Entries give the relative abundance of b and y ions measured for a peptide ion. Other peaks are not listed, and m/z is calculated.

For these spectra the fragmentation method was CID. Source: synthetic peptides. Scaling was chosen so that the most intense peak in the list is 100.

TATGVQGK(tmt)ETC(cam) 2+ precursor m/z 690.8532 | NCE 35
280.096/7 = y2
409.139/6 = y3
412.213/16 = y5^2+
430.230/19 = b5
476.242/20 = y6^2+
525.776/21 = y7^2+
551.309/11 = b9^2+
554.287/40 = y8^2+
558.288/23 = b6
601.833/41 = b10^2+
604.811/100 = y9^2+
615.310/5 = b7
640.329/14 = y10^2+
766.397/14 = y4
823.418/82 = y5
951.477/46 = y6
972.568/18 = b8
1050.545/3 = y7
1101.610/20 = b9
1107.567/5 = y8
1202.658/5 = b10
1208.614/5 = y9

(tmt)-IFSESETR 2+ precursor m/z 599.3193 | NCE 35
175.119/5 = y1
276.167/88 = y2
343.254/18 = b1
405.209/1 = y3
490.323/10 = b2
492.241/35 = y4
577.355/23 = b3
621.284/2 = y5
706.397/38 = b4
708.316/11 = y6
793.429/14 = b5
855.384/40 = y7
922.472/100 = b6
1023.520/14 = b7

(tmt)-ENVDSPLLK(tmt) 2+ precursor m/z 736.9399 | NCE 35
359.213/7 = b1
376.276/20 = y1
473.256/10 = b2
489.360/12 = y2
572.324/12 = b3
602.444/3 = y3
687.351/100 = b4
699.497/26 = y4
774.383/15 = b5
786.529/95 = y5
901.556/15 = y6
984.520/8 = b7
1000.624/7 = y7
1097.604/13 = b8
1114.667/8 = y8

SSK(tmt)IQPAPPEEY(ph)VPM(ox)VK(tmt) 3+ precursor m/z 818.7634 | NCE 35
360.220/4 = y4^2+
376.276/6 = y1
471.285/2 = b7^2+
475.344/1 = y2
519.811/2 = b8^2+
531.269/1 = y6^2+
622.380/1 = y3
632.859/4 = b10^2+
645.413/2 = b4
697.380/4 = b11^2+
708.838/2 = y9^2+
719.432/27 = y4
757.364/100 = y10^2+
773.472/14 = b5
792.883/7 = y11^2+
841.409/10 = y12^2+
868.429/27 = b13^2+
870.525/2 = b6
941.562/46 = b7
961.980/1 = y14^2+
1040.007/3 = b16^2+
1061.530/2 = y6
1140.609/2 = y15^2+
1190.573/1 = y7
1416.668/2 = y9
1513.721/2 = y10
1735.851/1 = b13

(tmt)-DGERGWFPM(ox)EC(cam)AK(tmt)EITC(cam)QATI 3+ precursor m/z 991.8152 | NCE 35
345.197/15 = b1
539.269/8 = b7^2+
693.324/15 = y6
725.835/15 = b10^2+
826.913/15 = y12^2+
930.463/8 = b6
935.450/15 = y8
948.957/100 = y14^2+
1077.531/23 = b7
1084.519/23 = b14^2+
1141.061/15 = b15^2+
1191.585/15 = b16^2+
1315.124/38 = y20^2+
1335.629/8 = b18^2+
1371.148/8 = b19^2+

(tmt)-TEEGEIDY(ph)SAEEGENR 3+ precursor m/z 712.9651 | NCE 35
289.162/18 = y2
302.638/3 = y5^2+
331.218/6 = b1
367.159/4 = y6^2+
402.678/10 = y7^2+
418.204/15 = y3
446.194/12 = y8^2+
460.260/12 = b2
475.226/100 = y4
567.709/15 = y9^2+
589.303/14 = b3
604.269/59 = y5
625.222/33 = y10^2+
646.325/25 = b4
681.764/49 = y11^2+
733.311/52 = y6
746.285/9 = y12^2+
774.796/7 = y13^2+
775.367/42 = b5
804.348/22 = y7
839.317/7 = y14^2+
888.451/54 = b6
891.380/30 = y8
903.839/8 = y15^2+
1003.478/24 = b7
1134.410/5 = y9
1246.508/26 = b8
1249.437/7 = y10
1333.540/8 = b9
1404.577/14 = b10
1533.620/4 = b11

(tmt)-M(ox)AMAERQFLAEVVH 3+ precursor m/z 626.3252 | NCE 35
255.145/3 = y2
354.214/1 = y3
468.236/1 = b6^2+
471.756/1 = y8^2+
549.806/2 = y9^2+
554.293/1 = y5
605.799/100 = b8^2+
662.341/3 = b9^2+
697.860/7 = b10^2+
762.381/20 = b11^2+
779.363/12 = b5
811.915/67 = b12^2+
814.446/1 = y7
861.449/78 = b13^2+

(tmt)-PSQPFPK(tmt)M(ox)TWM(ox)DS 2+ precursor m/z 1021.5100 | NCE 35
414.255/4 = b2
542.314/32 = b3
620.876/8 = b7^2+
639.366/2 = b4
694.394/5 = b8^2+
744.918/8 = b9^2+
786.435/28 = b5
814.886/2 = y11^2+
837.958/12 = b10^2+
883.488/2 = b6
911.475/9 = b11^2+
968.989/100 = b12^2+
1240.745/5 = b7
1256.585/14 = y8
1387.781/2 = b8
1403.654/1 = y9
1500.706/15 = y10
1715.797/1 = y12
1821.943/4 = b11

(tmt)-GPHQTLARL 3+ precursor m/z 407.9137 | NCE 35
132.102/2 = y1
236.666/2 = y4^2+
261.155/40 = b3^2+
287.192/7 = b1
288.203/9 = y2
325.185/100 = b4^2+
351.219/14 = y6^2+
359.240/30 = y3
375.708/35 = b5^2+
384.244/17 = b2
432.250/4 = b6^2+
468.275/4 = y8^2+
472.324/32 = y4
521.303/88 = b3
545.820/13 = b8^2+
573.372/79 = y5
701.430/20 = y6

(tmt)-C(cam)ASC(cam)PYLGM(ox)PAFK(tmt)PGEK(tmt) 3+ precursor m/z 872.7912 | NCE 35
376.276/12 = y1
659.393/100 = y4
708.301/38 = b4
968.417/12 = b6
979.491/88 = b13^2+
1016.650/12 = y5
1081.501/25 = b7
1138.522/12 = b8
1285.558/12 = b9
1331.809/25 = y8

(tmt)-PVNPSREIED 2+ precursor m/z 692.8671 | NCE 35
376.171/2 = y3
426.291/9 = b2
440.764/8 = b6^2+
505.214/16 = y4
529.759/2 = y9^2+
540.334/18 = b3
561.827/15 = b8^2+
626.348/100 = b9^2+
637.387/3 = b4
661.315/26 = y5
724.419/11 = b5
748.347/2 = y6
845.400/15 = y7
959.443/11 = y8
1058.511/2 = y9
1122.647/2 = b8

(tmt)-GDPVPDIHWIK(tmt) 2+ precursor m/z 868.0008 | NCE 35
287.192/4 = b1
376.276/20 = y1
402.219/86 = b2
463.295/2 = y5^2+
489.360/15 = y2
499.271/3 = b3
530.785/5 = b8^2+
569.335/8 = y7^2+
598.340/24 = b4
623.825/3 = b9^2+
667.395/11 = y9^2+
675.439/23 = y3
680.367/2 = b10^2+
695.393/1 = b5
724.909/1 = y10^2+
810.419/45 = b6
812.498/17 = y4
923.504/11 = b7
925.582/38 = y5
1040.609/2 = y6
1060.562/11 = b8
1137.662/44 = y7
1236.730/1 = y8
1246.642/11 = b9
1333.783/100 = y9
1359.726/16 = b10
1448.810/2 = y10

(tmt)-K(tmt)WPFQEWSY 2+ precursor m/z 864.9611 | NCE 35
509.318/11 = b4^2+
573.347/27 = b5^2+
587.428/31 = b1
637.869/100 = b6^2+
712.294/1 = y5
730.908/61 = b7^2+
773.507/37 = b2
774.424/94 = b8^2+
956.415/10 = y7
1017.629/10 = b4
1142.494/15 = y8
1145.687/10 = b5
1274.730/13 = b6

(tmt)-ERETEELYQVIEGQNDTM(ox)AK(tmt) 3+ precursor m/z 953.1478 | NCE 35
359.213/4 = b1
376.276/18 = y1
447.313/16 = y2
502.248/11 = b6^2+
515.314/4 = b2
555.277/4 = y8^2+
558.790/7 = b7^2+
594.348/5 = y3
619.798/2 = y9^2+
640.322/18 = b8^2+
644.357/7 = b3
676.340/5 = y10^2+
695.396/25 = y4
704.351/100 = b9^2+
725.874/4 = y11^2+
745.404/7 = b4
753.885/47 = b10^2+
789.903/4 = y12^2+
810.423/86 = y5
871.435/2 = y13^2+
874.447/67 = b5
874.949/46 = b12^2+
903.460/26 = b13^2+
924.466/35 = y6
927.977/7 = y14^2+
967.489/16 = b14^2+
1003.489/5 = b6
1024.510/21 = b15^2+
1052.524/5 = y7
1082.024/60 = b16^2+
1109.546/42 = y8
1116.573/7 = b7
1132.548/7 = b17^2+
1206.065/12 = b18^2+
1238.588/32 = y9
1241.584/14 = b19^2+
1250.115/2 = y19^2+
1279.637/11 = b8
1351.672/19 = y10
1407.695/9 = b9
1450.741/4 = y11
1506.764/14 = b10
1619.848/11 = b11
1748.890/16 = b12
1805.912/4 = b13